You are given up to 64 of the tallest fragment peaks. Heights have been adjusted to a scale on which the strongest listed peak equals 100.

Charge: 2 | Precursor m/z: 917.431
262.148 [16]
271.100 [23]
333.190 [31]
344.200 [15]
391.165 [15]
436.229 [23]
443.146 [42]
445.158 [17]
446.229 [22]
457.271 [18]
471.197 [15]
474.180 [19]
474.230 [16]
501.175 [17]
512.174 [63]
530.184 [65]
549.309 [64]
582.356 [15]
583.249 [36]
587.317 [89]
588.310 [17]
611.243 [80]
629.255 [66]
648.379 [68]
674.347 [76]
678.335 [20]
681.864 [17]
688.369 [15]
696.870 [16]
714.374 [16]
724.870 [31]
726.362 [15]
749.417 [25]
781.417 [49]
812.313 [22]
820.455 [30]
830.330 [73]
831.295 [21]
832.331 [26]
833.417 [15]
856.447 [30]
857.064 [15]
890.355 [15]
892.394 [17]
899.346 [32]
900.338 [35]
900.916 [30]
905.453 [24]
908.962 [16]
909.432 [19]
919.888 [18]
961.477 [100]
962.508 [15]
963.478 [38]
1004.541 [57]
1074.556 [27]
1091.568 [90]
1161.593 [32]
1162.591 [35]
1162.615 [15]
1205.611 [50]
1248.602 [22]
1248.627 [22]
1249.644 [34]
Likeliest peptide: C[Pyro-carbamidomethyl]ELGSVNSSPATVINFR - 70%
Measured neutral mass: 1832.847 Da
Interpreted peaks:
- y3+, 436.229
- b4+, 443.146
- b5-H2O+, 512.174
- b5+, 530.184
- y4+, 549.309
- b6-H2O+, 611.243
- b6+, 629.255
- y5+, 648.379
- y14++, 724.870
- y6+, 749.417
- y15++, 781.417
- b8-H2O+, 812.313
- y7+, 820.455
- b8+, 830.330
- b9-H2O+, 899.346
- b9-NH3+, 900.338
- y9+, 1004.541
- y10-NH3+, 1074.556
- y10+, 1091.568
- y11+, 1205.611

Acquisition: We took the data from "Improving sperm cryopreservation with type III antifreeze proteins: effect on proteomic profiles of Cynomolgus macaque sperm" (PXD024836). The study asks how antifreeze protein III (AFP III) protects cynomolgus macaque sperm during cryopreservation. Sperm proteomes of three groups were compared: fresh sperm, sperm frozen-thawed without AFP III, and sperm frozen-thawed with 0.1 µg/ml AFP III. The sample: organism: Macaca fascicularis; material: sperm. Digestion protease: trypsin. Note that the instrument was timsTOF Pro.